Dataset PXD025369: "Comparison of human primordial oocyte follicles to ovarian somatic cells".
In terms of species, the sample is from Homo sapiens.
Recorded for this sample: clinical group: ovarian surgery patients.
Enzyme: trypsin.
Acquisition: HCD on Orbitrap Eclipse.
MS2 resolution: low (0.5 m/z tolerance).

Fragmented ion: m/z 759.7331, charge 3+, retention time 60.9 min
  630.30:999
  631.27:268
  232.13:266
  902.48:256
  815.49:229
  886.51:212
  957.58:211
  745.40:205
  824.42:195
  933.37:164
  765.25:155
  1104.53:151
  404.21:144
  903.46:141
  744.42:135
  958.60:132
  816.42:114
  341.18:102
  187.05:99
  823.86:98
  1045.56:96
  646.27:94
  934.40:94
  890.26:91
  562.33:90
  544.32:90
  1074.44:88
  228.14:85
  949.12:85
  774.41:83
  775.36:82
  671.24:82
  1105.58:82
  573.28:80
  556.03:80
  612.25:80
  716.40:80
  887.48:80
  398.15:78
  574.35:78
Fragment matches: 544.32 [y5], 744.42 [y7], 815.49 [y8], 886.51 [y9], 957.58 [y10], 1104.53 [y11], 745.40 [b7], 1074.44 [b10], 341.18 [y3-H2O], 228.14 [y2-H2O or b3-H2O], 816.42 [y8 isotope], 887.48 [y9 isotope], 958.60 [y10 isotope], 1105.58 [y11 isotope]
Match: STGETIRSQNVM(+15.99)AAASIANIVK [0.90]
Modifications: oxidation on M12
Elemental formula: C94H165N29O34S
Monoisotopic mass: 2276.1794 Da
Matched intensity: 32%
Bond coverage: 8 of 21
From protein: T-complex protein 1 subunit alpha (TCP1, P17987)
Species: Homo sapiens